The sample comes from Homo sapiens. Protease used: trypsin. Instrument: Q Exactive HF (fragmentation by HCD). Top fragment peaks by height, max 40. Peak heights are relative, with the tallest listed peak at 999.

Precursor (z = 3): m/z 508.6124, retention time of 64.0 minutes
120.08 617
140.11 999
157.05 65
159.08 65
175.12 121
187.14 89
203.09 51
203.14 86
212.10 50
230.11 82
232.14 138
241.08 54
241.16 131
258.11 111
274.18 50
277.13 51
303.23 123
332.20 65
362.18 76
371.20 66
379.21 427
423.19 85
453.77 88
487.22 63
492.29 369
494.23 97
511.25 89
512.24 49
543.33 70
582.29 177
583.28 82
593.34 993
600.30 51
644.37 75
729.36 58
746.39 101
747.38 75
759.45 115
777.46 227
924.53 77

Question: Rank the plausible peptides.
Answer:
* QEISAAFK[+56.0262]TLFGR - fairly high, 90%

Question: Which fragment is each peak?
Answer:
ion	m/z
y(1)	175.12
y(2)	232.14
y(3)	379.21
y(4)	492.29
y(5)	593.34
y(6)	777.46
y(7)	924.53
b(2)	258.11
b(3)	371.20
b(6)	600.30
b(7)	747.38
y(3)-NH3	362.18
y(6)-H2O	759.45
y(7)-H2O^2	453.77
b(2)-NH3	241.08
b(5)-H2O	511.25
b(6)-H2O	582.29
b(7)-H2O	729.36
a(2)	230.11
int SA	159.08
int FK[+56.0262]	332.20
imm(F)	120.08

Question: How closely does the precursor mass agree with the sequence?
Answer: The calculated m/z comes out at 508.6121, for an error of +0.7 ppm.

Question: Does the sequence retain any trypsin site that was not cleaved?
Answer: No missed sites.